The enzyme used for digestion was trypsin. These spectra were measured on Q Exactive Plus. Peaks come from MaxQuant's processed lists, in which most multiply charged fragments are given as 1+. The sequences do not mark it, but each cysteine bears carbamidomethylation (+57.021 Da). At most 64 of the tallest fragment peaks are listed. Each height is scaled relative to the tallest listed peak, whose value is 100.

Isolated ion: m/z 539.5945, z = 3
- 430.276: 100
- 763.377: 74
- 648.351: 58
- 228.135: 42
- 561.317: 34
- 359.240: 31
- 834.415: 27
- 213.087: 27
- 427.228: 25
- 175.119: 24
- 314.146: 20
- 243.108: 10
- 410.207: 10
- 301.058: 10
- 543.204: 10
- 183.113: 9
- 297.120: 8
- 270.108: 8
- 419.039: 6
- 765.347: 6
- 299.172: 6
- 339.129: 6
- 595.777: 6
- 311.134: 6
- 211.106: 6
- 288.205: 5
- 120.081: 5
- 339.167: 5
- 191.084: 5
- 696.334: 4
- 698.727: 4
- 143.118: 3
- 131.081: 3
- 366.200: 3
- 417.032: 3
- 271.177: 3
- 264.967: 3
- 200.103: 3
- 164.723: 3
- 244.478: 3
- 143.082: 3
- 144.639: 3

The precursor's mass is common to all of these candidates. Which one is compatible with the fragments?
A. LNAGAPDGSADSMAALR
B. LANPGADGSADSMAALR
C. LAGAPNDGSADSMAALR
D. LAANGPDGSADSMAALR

Option A. Matching b and y ions: 13 for A, 10 for B, 9 for C and 11 for D.

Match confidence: 0.99
Peak labels:
- y4, 430.276
- y7, 763.377
- y6, 648.351
- b2, 228.135
- y5, 561.317
- y3, 359.240
- y8, 834.415
- internal-PD, 213.087
- b5, 427.228
- y1, 175.119
- internal-NAGA, 314.146
- internal-NAG, 243.108
- b5-NH3, 410.207
- internal-PDGSAD, 543.204
- internal-PDG, 270.108
- b9-H2O, 765.347
- b3, 299.172
- y12++, 595.777
- b2-NH3, 211.106
- y2, 288.205
- b4-NH3, 339.167
- b8, 696.334
- a3, 271.177
- internal-AGA, 200.103
- internal-AA, 143.082